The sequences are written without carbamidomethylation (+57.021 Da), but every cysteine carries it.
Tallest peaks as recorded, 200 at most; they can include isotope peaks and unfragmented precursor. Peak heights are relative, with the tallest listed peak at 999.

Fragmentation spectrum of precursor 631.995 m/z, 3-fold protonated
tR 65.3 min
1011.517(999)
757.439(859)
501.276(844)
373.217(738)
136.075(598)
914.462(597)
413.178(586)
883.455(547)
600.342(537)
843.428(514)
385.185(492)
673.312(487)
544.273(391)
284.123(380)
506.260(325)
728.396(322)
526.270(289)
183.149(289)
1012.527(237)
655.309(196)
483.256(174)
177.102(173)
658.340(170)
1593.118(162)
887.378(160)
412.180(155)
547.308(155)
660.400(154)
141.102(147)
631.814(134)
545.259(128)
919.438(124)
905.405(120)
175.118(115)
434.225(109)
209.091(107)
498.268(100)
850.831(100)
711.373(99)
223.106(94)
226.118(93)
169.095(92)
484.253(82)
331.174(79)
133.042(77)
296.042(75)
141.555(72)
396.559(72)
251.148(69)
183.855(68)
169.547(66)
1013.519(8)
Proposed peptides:
- EPGFLEPLPADQVQPTR (0.99)
Modifications: none
Molecular formula: C85H132N22O27
Theoretical neutral mass: 1892.9632 Da
Species: Paramecium tetraurelia
Assigned peaks: y1 at 175.118; y3 at 373.217; y4 at 501.276; y5 at 600.342; y6 at 728.396; y7 at 843.428; y8 at 914.462; y9 at 1011.517; y9++ at 506.260; b3 at 284.123; b5 at 544.273; b6 at 673.312; b8 at 883.455; y4-NH3 at 484.253; y6-NH3 at 711.373; b2-H2O at 209.091; b4-H2O at 413.178; b5-H2O at 526.270; b6-H2O at 655.309; int PA-CO at 141.102; int PA at 169.095; int QP at 226.118; int PADQ at 412.180; y9 M+1 at 1012.527

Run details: The sample derives from Paramecium tetraurelia. Proteolysis: trypsin. The mass spectrometer was timsTOF Pro 2.